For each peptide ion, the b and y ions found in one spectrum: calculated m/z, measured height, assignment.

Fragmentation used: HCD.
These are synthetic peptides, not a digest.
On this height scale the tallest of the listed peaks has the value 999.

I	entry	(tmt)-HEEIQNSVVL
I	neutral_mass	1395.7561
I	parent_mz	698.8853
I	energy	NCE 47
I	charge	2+
#mass/charge	I	Ion
132.102	20	y_1
231.170	60	y_2
367.229	290	b_1
433.732	50	b_5++
496.272	310	b_2
625.314	999	b_3
738.398	320	b_4
866.457	100	b_5
980.500	40	b_6
END

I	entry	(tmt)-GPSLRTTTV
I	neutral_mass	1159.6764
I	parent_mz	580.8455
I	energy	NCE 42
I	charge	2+
#mass/charge	I	Ion
118.086	130	y_1
219.134	649	y_2
287.192	709	b_1
320.182	30	y_3
370.734	639	b_5++
384.244	60	b_2
421.258	80	b_6++
437.753	20	y_8++
471.276	999	b_3
471.782	120	b_7++
522.306	240	b_8++
577.330	80	y_5
584.361	579	b_4
690.414	50	y_6
777.446	50	y_7
874.499	180	y_8
END

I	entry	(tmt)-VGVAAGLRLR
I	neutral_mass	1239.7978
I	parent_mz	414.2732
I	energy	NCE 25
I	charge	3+
#mass/charge	I	Ion
175.119	999	y_1
222.656	60	y_3++
279.198	80	y_4++
288.203	210	y_2
307.708	110	y_5++
329.239	130	b_1
343.227	170	y_6++
378.746	160	y_7++
386.260	450	b_2
428.280	80	y_8++
444.304	70	y_3
456.791	519	y_9++
477.308	659	b_8++
485.328	939	b_3
533.850	430	b_9++
556.366	999	b_4
614.410	100	y_5
627.403	130	b_5
684.424	220	b_6
685.447	140	y_6
756.484	70	y_7
797.508	30	b_7
912.574	50	y_9
END

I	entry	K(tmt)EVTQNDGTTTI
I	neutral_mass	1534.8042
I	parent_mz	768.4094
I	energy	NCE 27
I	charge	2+
#mass/charge	I	Ion
233.150	480	y_2
334.197	380	y_3
465.266	140	b_6++
487.308	280	b_2
522.780	340	b_7++
551.291	320	b_8++
586.376	959	b_3
601.814	999	b_9++
607.293	160	y_6
652.338	320	b_10++
687.424	559	b_4
702.862	160	b_11++
721.336	160	y_7
815.482	639	b_5
929.525	739	b_6
1044.552	500	b_7
1101.574	460	b_8
1202.621	679	b_9
1303.669	260	b_10
END